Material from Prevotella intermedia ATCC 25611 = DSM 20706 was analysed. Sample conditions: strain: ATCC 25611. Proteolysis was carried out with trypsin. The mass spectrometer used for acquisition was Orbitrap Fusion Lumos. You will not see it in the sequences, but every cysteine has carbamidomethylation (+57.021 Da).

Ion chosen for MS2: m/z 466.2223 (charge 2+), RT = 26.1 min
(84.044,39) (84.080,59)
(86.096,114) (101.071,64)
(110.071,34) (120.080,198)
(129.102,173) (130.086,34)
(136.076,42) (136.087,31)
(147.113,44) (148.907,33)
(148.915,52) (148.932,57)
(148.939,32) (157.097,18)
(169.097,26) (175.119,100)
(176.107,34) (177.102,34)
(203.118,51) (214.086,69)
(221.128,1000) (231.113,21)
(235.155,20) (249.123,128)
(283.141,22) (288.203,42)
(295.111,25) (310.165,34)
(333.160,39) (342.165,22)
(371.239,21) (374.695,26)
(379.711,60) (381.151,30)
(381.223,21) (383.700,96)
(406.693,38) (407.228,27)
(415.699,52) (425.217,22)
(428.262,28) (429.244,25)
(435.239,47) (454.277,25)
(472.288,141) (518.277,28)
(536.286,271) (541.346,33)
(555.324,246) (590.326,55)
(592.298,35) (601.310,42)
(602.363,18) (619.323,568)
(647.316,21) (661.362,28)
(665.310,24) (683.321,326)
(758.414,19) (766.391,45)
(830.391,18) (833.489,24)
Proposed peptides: {"TFM[Oxidation]TM[Oxidation]IR": "secure"}
Elemental formula: C39H66N10O12S2 | Precursor mass error: -0.3 ppm | Intensity explained: 66% | Cleavages seen: 6 of 6 | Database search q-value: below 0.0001 | Neutral mass: 930.430 Da | Residues whose order the peaks leave open: none
Peak annotations:
175.119 → y(1)
288.203 → y(2)
435.239 → y(3)
536.286 → y(4)
683.321 → y(5)
342.165 → y(5)^2
830.391 → y(6)
415.699 → y(6)^2
249.123 → b(2)
371.239 → y(3)-CH4SO
472.288 → y(4)-CH4SO
518.277 → y(4)-H2O
619.323 → y(5)-CH4SO
665.310 → y(5)-H2O
310.165 → y(5)-CH4SO^2
333.160 → y(5)-H2O^2
766.391 → y(6)-CH4SO
383.700 → y(6)-CH4SO^2
406.693 → y(6)-H2O^2
231.113 → b(2)-H2O
221.128 → a(2)
295.111 → int. FM[Oxidation]
86.096 → imm. L/I
120.080 → imm. F